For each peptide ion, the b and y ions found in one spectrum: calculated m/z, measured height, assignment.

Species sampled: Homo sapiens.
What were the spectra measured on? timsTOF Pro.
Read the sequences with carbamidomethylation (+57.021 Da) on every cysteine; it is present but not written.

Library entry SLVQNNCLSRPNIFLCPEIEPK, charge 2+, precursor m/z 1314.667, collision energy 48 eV
[244.166,1.00] y2
[486.292,0.55] y4
[712.388,0.67] y6
[816.367,0.36] b7
[985.502,0.39] y8
[1643.832,0.31] b14

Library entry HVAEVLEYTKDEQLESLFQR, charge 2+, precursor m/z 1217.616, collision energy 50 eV
[237.135,1.00] b2
[303.178,0.62] y2
[437.214,0.84] b4
[450.246,0.46] y3
[536.283,0.30] b5
[563.330,0.45] y4
[649.367,0.85] b6
[650.362,1.00] y5
[778.409,0.63] b7
[779.405,0.82] y6
[892.489,0.46] y7
[941.473,0.15] b8
[1020.547,0.60] y8
[1042.520,0.45] b9
[1149.590,0.87] y9
[1264.617,0.26] y10
[1285.642,0.52] b11
[1493.759,0.50] y12

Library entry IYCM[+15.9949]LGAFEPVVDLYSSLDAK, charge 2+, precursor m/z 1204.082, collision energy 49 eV
[277.155,0.56] b2
[333.177,0.64] y3
[446.261,0.54] y4
[533.293,0.95] y5
[584.221,0.73] b4
[620.325,0.35] y6
[697.305,0.49] b5
[754.326,1.00] b6
[783.388,0.27] y7
[825.363,0.85] b7
[972.432,0.45] b8
[1011.499,0.39] y9
[1101.474,0.53] b9
[1110.568,0.47] y10
[1306.689,0.37] y12

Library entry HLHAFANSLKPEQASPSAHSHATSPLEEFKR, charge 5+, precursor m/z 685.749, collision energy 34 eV
[251.150,0.41] b2
[303.214,0.39] y2
[388.209,0.38] b3
[396.201,0.59] b7^2
[439.717,0.72] b8^2
[450.282,0.55] y3
[459.246,0.70] b4
[459.756,0.68] y7^2
[496.259,0.83] b9^2
[503.272,0.68] y8^2
[579.325,0.83] y4
[608.833,0.24] b11^2
[657.844,0.71] y11^2
[673.354,0.58] b12^2
[677.352,0.36] b6
[708.367,0.44] y5
[737.383,0.61] b13^2
[769.889,0.65] y13^2
[772.902,0.87] b14^2
[791.395,0.37] b7
[805.408,0.42] y14^2
[816.418,0.25] b15^2
[821.452,0.24] y6
[848.924,0.50] y15^2
[864.944,0.56] b16^2
[878.427,0.13] b8
[897.450,0.27] y16^2
[918.504,0.84] y7
[940.966,1.00] y17^2
[976.485,0.45] y18^2
[991.511,0.50] b9
[1005.536,0.68] y8
[1040.514,0.52] y19^2
[1056.025,0.37] b20^2
[1105.035,0.55] y20^2
[1106.584,0.39] y9
[1119.606,0.38] b10
[1177.621,0.09] y10
[1317.667,0.37] y24^2

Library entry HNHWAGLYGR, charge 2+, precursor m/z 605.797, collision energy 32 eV
[252.109,1.00] b2
[389.168,0.31] b3
[395.204,0.20] y3
[565.309,0.24] y5
[575.247,0.19] b4
[636.346,0.78] y6
[646.284,0.24] b5
[816.390,0.09] b7
[822.426,0.63] y7
[959.485,0.40] y8
[979.453,0.20] b8
[1073.528,0.10] y9

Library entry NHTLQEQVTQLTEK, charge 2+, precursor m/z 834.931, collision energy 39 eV
[252.109,0.34] b2
[353.157,0.29] b3
[377.203,1.00] y3
[466.241,0.47] b4
[490.287,0.35] y4
[594.299,0.26] b5
[618.346,0.05] y5
[719.393,0.35] y6
[723.342,0.26] b6
[818.462,0.28] y7
[851.401,0.20] b7
[946.520,0.18] y8
[950.469,0.33] b8
[1051.517,0.04] b9
[1075.563,0.32] y9
[1179.575,0.12] b10
[1203.622,0.17] y10
[1292.659,0.10] b11
[1316.706,0.04] y11
[1417.753,0.15] y12

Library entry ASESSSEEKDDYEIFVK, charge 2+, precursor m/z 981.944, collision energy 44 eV
[246.181,1.00] y2
[375.151,0.84] b4
[393.250,0.71] y3
[462.183,0.88] b5
[506.334,0.73] y4
[678.258,0.63] b7
[798.440,0.37] y6
[807.300,0.51] b8
[913.467,0.59] y7
[1050.422,0.13] b10
[1156.589,0.17] y9
[1328.512,0.15] b12
[1457.555,0.64] b13
[1570.639,0.13] b14

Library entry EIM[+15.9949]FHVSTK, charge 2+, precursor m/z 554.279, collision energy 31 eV
[248.160,0.48] y2
[335.193,0.57] y3
[390.169,0.91] b3
[434.261,0.26] y4
[571.320,1.00] y5
[674.297,0.31] b5
[718.388,0.62] y6
[865.424,0.38] y7

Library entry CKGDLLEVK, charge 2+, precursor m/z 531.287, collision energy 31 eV
[246.181,0.43] y2
[289.133,0.40] b2
[375.224,0.50] y3
[461.181,0.37] b4
[488.308,1.00] y4
[574.265,0.60] b5
[601.392,0.37] y5
[687.349,0.30] b6
[716.419,0.09] y6
[773.440,0.83] y7
[816.392,0.45] b7
[901.535,0.23] y8
[915.460,0.10] b8

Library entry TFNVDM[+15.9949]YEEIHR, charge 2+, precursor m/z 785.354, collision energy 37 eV
[249.123,0.59] b2
[312.178,0.55] y2
[363.166,1.00] b3
[425.262,0.48] y3
[462.235,0.56] b4
[554.305,0.50] y4
[577.262,0.77] b5
[683.347,0.56] y5
[724.297,0.32] b6
[846.410,0.61] y6
[887.360,0.09] b7
[993.446,0.28] y7
[1108.473,0.96] y8
[1145.446,0.39] b9
[1207.541,0.09] y9
[1321.584,0.10] y10